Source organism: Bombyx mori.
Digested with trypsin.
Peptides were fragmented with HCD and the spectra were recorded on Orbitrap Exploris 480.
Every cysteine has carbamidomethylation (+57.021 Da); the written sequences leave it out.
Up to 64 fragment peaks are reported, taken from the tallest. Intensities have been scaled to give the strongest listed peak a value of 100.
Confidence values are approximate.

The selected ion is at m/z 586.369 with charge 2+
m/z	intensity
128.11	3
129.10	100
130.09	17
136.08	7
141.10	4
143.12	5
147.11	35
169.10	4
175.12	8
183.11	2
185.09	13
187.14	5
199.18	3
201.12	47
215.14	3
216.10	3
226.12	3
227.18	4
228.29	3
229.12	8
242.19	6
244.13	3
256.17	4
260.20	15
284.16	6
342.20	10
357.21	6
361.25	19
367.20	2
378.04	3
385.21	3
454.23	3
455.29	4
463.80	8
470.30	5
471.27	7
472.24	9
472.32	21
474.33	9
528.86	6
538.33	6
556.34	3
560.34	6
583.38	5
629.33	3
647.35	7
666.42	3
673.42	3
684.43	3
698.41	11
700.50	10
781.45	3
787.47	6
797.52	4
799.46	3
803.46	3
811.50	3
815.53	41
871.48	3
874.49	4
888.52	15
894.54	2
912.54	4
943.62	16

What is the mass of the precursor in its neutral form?
Neutral mass: 1170.723 Da; formula: (m/z − 1.00728) × 2.

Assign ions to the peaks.
147.11 y1, 260.20 y2, 361.25 y3, 474.33 y4, 700.50 y6, 815.53 y7, 943.62 y8, 472.32 y8++, 528.86 y9++, 229.12 b2, 357.21 b3, 472.24 b4, 698.41 b6, 811.50 b7, 912.54 b8, 129.10 y1-H2O, 130.09 y1-NH3, 242.19 y2-H2O, 797.52 y7-H2O, 463.80 y8-NH3++, 454.23 b4-H2O, 284.16 b5-H2O++, 894.54 b8-H2O, 201.12 a2, 187.14 internal-IT-CO, 199.18 internal-IL-CO, 215.14 internal-IT, 227.18 internal-IL, 244.13 internal-KD, 342.20 internal-DIL, 455.29 internal-DILI, 470.30 internal-LKDI

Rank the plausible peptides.
DLKDILITLK [0.99]

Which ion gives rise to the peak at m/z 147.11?
m/z 147.11, ion y1, the last residue (K), charge 1+.